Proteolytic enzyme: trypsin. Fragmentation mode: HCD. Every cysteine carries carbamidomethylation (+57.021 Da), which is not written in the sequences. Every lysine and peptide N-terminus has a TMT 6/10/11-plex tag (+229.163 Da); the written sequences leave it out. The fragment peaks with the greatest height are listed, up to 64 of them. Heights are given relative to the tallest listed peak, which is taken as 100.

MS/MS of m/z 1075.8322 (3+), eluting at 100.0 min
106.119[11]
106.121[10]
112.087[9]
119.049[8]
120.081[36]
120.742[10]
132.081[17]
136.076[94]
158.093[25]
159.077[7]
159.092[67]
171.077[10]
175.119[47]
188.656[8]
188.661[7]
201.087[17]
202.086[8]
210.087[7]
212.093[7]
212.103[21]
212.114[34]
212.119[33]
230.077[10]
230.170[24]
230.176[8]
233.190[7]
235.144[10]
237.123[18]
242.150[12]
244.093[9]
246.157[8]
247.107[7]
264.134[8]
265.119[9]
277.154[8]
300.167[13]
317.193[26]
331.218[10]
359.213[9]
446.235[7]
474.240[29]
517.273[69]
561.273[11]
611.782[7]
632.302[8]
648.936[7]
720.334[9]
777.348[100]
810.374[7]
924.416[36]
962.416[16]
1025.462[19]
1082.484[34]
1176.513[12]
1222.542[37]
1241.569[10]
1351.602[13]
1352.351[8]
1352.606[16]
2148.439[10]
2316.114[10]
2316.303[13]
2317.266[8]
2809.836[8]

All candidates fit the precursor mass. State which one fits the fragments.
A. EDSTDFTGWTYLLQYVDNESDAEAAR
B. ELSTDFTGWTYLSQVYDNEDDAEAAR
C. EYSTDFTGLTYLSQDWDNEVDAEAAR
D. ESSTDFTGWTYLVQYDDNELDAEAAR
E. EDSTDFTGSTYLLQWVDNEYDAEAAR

Choice A (EDSTDFTGWTYLLQYVDNESDAEAAR).

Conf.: confident
Fragment ions: 112.087 Imm-R-NH3, 120.081 Imm-F, 136.076 Imm-Y, 158.093 y1-NH3, 159.077 int. TG, 159.092 Imm-W, 175.119 y1, 201.087 int. AE, 230.077 int. DN, 230.170 tag ion, 237.123 int. TY-CO, 242.150 int. LQ, 244.093 int. NE, 246.157 y2, 247.107 int. TY-H2O, 265.119 int. TY, 277.154 int. YL, 300.167 y3-NH3, 317.193 y3, 331.218 a1, 359.213 b1, 446.235 y4, 474.240 b2, 517.273 y5, 561.273 b3, 632.302 y6, 777.348 b5, 924.416 b6, 962.416 y9, 1025.462 b7, 1082.484 b8, 1176.513 y11, 1351.602 b10-H2O, 1352.606 b10-H2O 13C